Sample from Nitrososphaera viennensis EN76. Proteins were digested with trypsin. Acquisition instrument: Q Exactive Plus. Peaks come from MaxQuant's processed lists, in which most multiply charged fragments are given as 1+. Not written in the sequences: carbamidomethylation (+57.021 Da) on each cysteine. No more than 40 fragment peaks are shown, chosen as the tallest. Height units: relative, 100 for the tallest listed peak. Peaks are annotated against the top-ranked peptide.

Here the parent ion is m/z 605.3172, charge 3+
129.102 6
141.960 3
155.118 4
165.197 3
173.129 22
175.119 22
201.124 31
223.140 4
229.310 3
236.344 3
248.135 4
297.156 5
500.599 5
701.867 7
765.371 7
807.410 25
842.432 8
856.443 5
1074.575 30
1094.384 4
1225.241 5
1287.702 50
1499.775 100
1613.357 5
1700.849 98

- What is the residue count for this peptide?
  16 residues.

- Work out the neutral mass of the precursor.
  The m/z less the proton mass (1.00728), all multiplied by 3, is 1812.930 Da.

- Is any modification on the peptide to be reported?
  No modifications to list.

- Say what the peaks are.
  173.129 (a2), 175.119 (y1), 201.124 (b2), 297.156 (b3-H2O), 500.599 (y13+++), 701.867 (y12++), 765.371 (y6), 807.410 (y14++), 1074.575 (y9), 1287.702 (y11), 1499.775 (y13), 1700.849 (y15)

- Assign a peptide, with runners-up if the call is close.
  ISNPDGRPLVSSMWVR 99%